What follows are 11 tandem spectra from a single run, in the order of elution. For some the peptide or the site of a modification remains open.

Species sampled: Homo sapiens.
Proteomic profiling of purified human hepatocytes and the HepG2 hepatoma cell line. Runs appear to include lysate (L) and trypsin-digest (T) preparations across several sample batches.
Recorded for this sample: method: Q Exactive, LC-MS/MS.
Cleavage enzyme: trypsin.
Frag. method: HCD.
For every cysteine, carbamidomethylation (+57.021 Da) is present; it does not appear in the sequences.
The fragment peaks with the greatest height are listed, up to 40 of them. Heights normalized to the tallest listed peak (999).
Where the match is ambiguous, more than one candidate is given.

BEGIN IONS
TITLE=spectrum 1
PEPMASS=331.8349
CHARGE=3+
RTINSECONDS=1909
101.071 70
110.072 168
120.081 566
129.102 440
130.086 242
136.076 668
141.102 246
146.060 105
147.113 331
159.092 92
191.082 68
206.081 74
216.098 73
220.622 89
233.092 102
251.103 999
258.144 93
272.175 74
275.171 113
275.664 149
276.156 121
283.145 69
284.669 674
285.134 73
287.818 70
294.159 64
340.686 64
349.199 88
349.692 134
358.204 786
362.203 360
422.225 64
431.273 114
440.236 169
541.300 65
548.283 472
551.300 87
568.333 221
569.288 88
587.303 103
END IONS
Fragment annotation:
147.113: y1 +K
275.171: y3 +GA
431.273: y4 +R
568.333: y5 +H
284.669: y5 2+
358.204: y6 2+ +F
129.102: y1-H2O
130.086: y1-NH3
258.144: y3-NH3
551.300: y5-NH3
276.156: y5-NH3 2+
349.692: y6-NH3 2+
251.103: a2
285.134: int FH
422.225: int HRGA
110.072: Imm-H
120.081: Imm-F
136.076: Imm-Y
Candidate sequences: {"DYFHRGAK": 0.99}
Calculated mass: 992.4828 Da | Precursor error: +0.1 ppm | Matched intensity: 68% | Measured neutral mass: 992.483 Da

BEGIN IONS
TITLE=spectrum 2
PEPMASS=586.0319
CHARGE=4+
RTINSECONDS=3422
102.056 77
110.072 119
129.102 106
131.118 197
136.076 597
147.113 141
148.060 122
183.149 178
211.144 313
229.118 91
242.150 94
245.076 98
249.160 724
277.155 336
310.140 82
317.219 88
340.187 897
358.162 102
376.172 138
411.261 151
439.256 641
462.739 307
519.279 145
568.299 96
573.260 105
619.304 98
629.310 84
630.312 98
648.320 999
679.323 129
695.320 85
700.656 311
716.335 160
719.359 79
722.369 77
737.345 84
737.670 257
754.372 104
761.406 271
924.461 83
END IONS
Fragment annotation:
147.113: y1 +K
629.310: y10 2+
754.372: y12 2+ +HL
619.304: y15 3+ +ANY
700.656: y17 3+ +DE
242.150: b2 +LQ
129.102: y1-H2O
630.312: y5-NH3
102.056: Imm-E
110.072: Imm-H
136.076: Imm-Y
Candidate sequences: {"LQDEANYHLYGSRM[Oxidation]DRQTK": 0.90}
Calculated mass: 2340.0917 Da | Precursor error: +2.9 ppm | Matched intensity: 21% | Measured neutral mass: 2340.098 Da

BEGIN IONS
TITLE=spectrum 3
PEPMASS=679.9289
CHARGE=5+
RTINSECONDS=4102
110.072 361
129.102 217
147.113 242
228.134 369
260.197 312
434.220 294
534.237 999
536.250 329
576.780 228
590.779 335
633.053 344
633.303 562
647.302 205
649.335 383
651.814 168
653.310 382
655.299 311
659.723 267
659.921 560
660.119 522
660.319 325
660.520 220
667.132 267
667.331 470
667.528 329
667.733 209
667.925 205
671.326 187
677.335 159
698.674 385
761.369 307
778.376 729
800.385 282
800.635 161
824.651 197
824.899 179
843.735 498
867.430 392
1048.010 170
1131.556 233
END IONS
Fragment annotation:
147.113: y1 +K
698.674: y20 3+
843.735: y25 3+
659.723: y33 5+
867.430: b9
434.220: b9 2+
651.814: b14 2+
129.102: y1-H2O
667.132: precursor-CH4SO 5+
110.072: Imm-H
659.921: y33 5+ iso1
660.119: y33 5+ iso2
660.319: y33 5+ iso3
667.331: precursor-CH4SO 5+ iso1
667.528: precursor-CH4SO 5+ iso2
667.733: precursor-CH4SO 5+ iso3
Candidate sequences: {"TPEGRASPAPGSGHPEGPGAHLDM[Oxidation]NSLDRAQAAK": 0.60}
Measured neutral mass: 3394.608 Da

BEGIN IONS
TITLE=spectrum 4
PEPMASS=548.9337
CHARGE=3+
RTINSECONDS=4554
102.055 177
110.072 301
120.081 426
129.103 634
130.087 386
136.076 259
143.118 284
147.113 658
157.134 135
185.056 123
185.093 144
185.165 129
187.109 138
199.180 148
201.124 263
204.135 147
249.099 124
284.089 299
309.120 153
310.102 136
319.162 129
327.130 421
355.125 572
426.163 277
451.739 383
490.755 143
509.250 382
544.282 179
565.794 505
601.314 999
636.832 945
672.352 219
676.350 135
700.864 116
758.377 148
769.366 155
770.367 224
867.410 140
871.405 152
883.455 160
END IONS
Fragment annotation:
147.113: y1 +K
319.162: y3 +GD
451.739: y8 2+
509.250: y9 2+ +D
565.794: y10 2+ +L
601.314: y11 2+ +A
636.832: y12 2+ +A
672.352: y13 2+ +A
700.864: y14 2+ +G
758.377: y15 2+ +N[Deamidated]
129.103: y1-H2O
130.087: y1-NH3
284.089: b3-H2O
355.125: b4-H2O
426.163: b5-H2O
102.055: a1
Candidate sequences: {"EN[Deamidated]GAAALDGRLQEGDK": 0.99}
Calculated mass: 1643.7751 Da | Precursor error: +2.5 ppm | Matched intensity: 60% | Measured neutral mass: 1643.779 Da

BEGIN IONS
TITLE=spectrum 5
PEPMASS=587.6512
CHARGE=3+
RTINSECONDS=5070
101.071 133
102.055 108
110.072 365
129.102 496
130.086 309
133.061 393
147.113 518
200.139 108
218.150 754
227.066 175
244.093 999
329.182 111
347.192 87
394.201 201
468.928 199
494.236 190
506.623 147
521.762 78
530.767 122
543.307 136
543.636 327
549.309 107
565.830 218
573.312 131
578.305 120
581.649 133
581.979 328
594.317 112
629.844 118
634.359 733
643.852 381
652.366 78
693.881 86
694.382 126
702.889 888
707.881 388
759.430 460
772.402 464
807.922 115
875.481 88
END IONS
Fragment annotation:
147.113: y1 +K
218.150: y2 +A
347.192: y3 +E
875.481: y8
565.830: y10 2+ +RV
634.359: y11 2+ +H
702.889: y12 2+ +H
468.928: y12 3+
759.430: y13 2+ +I
506.623: y13 3+
549.309: y14 3+ +Q
244.093: b2 +DQ
494.236: b4 +IH
394.201: b6 2+ +HR
530.767: b9 2+ +VSS
643.852: b11 2+ +LL
707.881: b12 2+ +Q
772.402: b13 2+ +E
807.922: b14 2+ +A
129.102: y1-H2O
130.086: y1-NH3
200.139: y2-H2O
693.881: y12-H2O 2+
694.382: y12-NH3 2+
227.066: b2-NH3
521.762: b9-H2O 2+
578.305: b10-H2O 2+
329.182: a3
581.649: precursor-H2O 3+
581.979: precursor-NH3 3+
101.071: Imm-Q
102.055: Imm-E
110.072: Imm-H
Candidate sequences: {"DQIHHRVSSLLQEAK": 0.99}
Calculated mass: 1759.9329 Da | Precursor error: -0.7 ppm | Matched intensity: 88% | Measured neutral mass: 1759.932 Da

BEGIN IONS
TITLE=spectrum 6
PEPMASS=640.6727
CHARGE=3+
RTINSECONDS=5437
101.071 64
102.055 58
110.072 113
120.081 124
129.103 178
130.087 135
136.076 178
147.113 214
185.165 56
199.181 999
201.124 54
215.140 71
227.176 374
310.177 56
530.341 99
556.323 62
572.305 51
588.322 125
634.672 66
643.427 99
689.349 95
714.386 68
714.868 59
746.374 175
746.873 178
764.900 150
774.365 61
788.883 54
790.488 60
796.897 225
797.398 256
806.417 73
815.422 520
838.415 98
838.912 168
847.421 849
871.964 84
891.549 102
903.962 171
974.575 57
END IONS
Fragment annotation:
147.113: y1 +K
530.341: y4 +QRV
643.427: y5 +L
790.488: y6 +F
891.549: y7 +T
588.322: y9 2+ +HM[Oxidation]
689.349: y11 2+ +SD
746.374: y12 2+ +N
796.897: y13 2+ +T
847.421: y14 2+ +T
903.962: y15 2+ +L
227.176: b2 +LL
129.103: y1-H2O
130.087: y1-NH3
974.575: y8-CH4SO
556.323: y9-CH4SO 2+
764.900: y13-CH4SO 2+
815.422: y14-CH4SO 2+
838.415: y14-H2O 2+
838.912: y14-NH3 2+
871.964: y15-CH4SO 2+
199.181: a2
634.672: precursor-H2O 3+
215.140: int LT
101.071: Imm-Q
110.072: Imm-H
120.081: Imm-F
746.873: y12 2+ iso1
797.398: y13 2+ iso1
Candidate sequences: {"LLTTNSDHM[Oxidation]TFLQRVK": 0.99}
Calculated mass: 1918.9935 Da | Precursor error: +1.5 ppm | Matched intensity: 88% | Measured neutral mass: 1918.996 Da

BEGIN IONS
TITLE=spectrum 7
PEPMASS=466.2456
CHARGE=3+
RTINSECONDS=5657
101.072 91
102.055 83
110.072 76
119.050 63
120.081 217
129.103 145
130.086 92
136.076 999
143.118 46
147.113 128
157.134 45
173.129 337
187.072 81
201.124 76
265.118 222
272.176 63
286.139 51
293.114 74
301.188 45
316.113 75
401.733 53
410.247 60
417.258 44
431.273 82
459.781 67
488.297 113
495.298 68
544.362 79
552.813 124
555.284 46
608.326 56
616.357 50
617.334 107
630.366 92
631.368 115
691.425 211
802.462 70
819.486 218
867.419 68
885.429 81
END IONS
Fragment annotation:
147.113: y1 +K
431.273: y3 +RQ
544.362: y4 +I
691.425: y5 +F
819.486: y6 +Q
410.247: y6 2+
459.781: y7 2+ +V
495.298: y8 2+ +A
552.813: y9 2+ +D
617.334: y10 2+ +E
293.114: b2 +YE
129.103: y1-H2O
130.086: y1-NH3
802.462: y6-NH3
401.733: y6-NH3 2+
608.326: y10-H2O 2+
265.118: a2
187.072: int DA
286.139: int DAV
316.113: int EDA
101.072: Imm-Q
102.055: Imm-E
120.081: Imm-F
136.076: Imm-Y
Candidate sequences: {"YEDAVQFIRQK": 0.99}
Calculated mass: 1395.7147 Da | Precursor error: +0.2 ppm | Matched intensity: 72% | Measured neutral mass: 1395.715 Da

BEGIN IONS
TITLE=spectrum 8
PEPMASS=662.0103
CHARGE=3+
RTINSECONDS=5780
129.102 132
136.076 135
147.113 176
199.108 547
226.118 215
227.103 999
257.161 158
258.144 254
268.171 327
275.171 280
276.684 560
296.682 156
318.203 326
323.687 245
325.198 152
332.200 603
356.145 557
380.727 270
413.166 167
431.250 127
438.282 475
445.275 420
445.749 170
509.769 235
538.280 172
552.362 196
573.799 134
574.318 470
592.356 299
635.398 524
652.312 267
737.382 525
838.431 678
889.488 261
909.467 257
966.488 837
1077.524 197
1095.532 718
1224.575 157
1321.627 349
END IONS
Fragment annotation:
147.113: y1 +K
275.171: y2 +Q
445.275: y4 +GI
574.318: y5 +E
737.382: y6 +Y
838.431: y7 +T
909.467: y8 +A
966.488: y9 +G
1095.532: y10 +E
1224.575: y11 +E
1321.627: y12 +P
325.198: b3 +APR
438.282: b4 +L
268.171: b5 2+ +P
332.200: b6 2+ +Q
380.727: b7 2+ +P
889.488: b8 +E
509.769: b9 2+ +E
538.280: b10 2+ +G
573.799: b11 2+ +A
129.102: y1-H2O
257.161: y2-H2O
258.144: y2-NH3
1077.524: y10-H2O
652.312: y12-H2O 2+
323.687: b6-NH3 2+
199.108: int PE-CO
226.118: int PQ
227.103: int PE
356.145: int PEE
413.166: int PEEG
592.356: int PRLPQ
136.076: Imm-Y
Candidate sequences: {"APRLPQPEEGATYEGIQK": 0.80, "APRIPQPEEGATYEGIQK": 0.20}
Mass alone cannot separate the I and L versions.
Measured neutral mass: 1983.009 Da

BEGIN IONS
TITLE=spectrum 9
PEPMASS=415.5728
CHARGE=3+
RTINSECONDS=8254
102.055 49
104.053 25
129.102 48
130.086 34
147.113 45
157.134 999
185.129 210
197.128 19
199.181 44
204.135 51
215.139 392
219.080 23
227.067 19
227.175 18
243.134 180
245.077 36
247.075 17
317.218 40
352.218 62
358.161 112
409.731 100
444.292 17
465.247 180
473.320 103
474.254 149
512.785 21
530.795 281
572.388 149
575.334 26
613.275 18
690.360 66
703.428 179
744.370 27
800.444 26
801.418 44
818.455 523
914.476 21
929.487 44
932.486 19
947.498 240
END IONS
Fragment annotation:
147.113: y1 +K
204.135: y2 +G
317.218: y3 +L
473.320: y4 +R
572.388: y5 +V
703.428: y6 +M
352.218: y6 2+
818.455: y7 +D
409.731: y7 2+
947.498: y8 +E
474.254: y8 2+
530.795: y9 2+ +L
185.129: b2 +AI
129.102: y1-H2O
130.086: y1-NH3
800.444: y7-H2O
929.487: y8-H2O
465.247: y8-H2O 2+
157.134: a2
199.181: int IL-CO
215.139: int LE-CO
219.080: int DM-CO
227.067: int ED-H2O
227.175: int IL
243.134: int LE
245.077: int ED
247.075: int DM
358.161: int LED
102.055: Imm-E
104.053: Imm-M
Candidate sequences: {"AILEDMVRLGK": 0.99}
Calculated mass: 1243.6958 Da | Precursor error: +0.6 ppm | Matched intensity: 94% | Measured neutral mass: 1243.697 Da

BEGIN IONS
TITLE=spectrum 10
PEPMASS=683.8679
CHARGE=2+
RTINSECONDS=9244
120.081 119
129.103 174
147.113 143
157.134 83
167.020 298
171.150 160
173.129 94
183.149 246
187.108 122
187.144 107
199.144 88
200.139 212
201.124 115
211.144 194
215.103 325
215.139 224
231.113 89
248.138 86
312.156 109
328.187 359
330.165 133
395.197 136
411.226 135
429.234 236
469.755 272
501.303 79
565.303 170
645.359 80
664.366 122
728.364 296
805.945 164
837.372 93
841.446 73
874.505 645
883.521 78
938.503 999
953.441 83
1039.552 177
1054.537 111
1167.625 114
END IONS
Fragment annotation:
147.113: y1 +K
395.197: y3 +TM[Oxidation]
565.303: y5 +GL
728.364: y6 +Y
841.446: y7 +I
938.503: y8 +P
469.755: y8 2+
1039.552: y9 +T
215.103: b2 +VD
328.187: b3 +L
429.234: b4 +T
129.103: y1-H2O
501.303: y5-CH4SO
664.366: y6-CH4SO
874.505: y8-CH4SO
411.226: b4-H2O
187.108: a2
183.149: int PI-CO
187.144: int LT-CO
211.144: int PI
215.139: int LT
312.156: int DLT-H2O
330.165: int DLT
645.359: int PIYGLT
Candidate sequences: {"VDLTPIYGLTM[Oxidation]K": 0.99}
Calculated mass: 1365.7214 Da | Precursor error: -0.1 ppm | Matched intensity: 74% | Measured neutral mass: 1365.721 Da

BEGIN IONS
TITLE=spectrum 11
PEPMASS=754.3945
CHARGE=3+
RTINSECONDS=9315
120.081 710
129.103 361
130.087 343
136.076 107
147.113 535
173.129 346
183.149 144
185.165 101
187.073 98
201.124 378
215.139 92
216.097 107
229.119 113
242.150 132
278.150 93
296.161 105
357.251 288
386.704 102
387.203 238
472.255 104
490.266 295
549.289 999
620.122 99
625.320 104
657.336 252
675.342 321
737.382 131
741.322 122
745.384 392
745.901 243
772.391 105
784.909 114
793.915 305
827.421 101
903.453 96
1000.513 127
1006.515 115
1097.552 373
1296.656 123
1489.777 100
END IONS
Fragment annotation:
147.113: y1 +K
357.251: y3 +PL
903.453: y8
1000.513: y9 +P
1097.552: y10 +P
549.289: y10 2+
1489.777: y14
745.384: y14 2+
793.915: y15 2+ +P
242.150: b2 +QI
675.342: b6
772.391: b7 +P
129.103: y1-H2O
130.087: y1-NH3
784.909: y15-H2O 2+
296.161: b3-NH3
657.336: b6-H2O
216.097: int SQ
490.266: int PPPPT
120.081: Imm-F
Candidate sequences: {"QIASQFPPPPTPPAMESQPLK": 0.90}
Calculated mass: 2260.1562 Da | Precursor error: +2.4 ppm | Matched intensity: 67% | Measured neutral mass: 2260.162 Da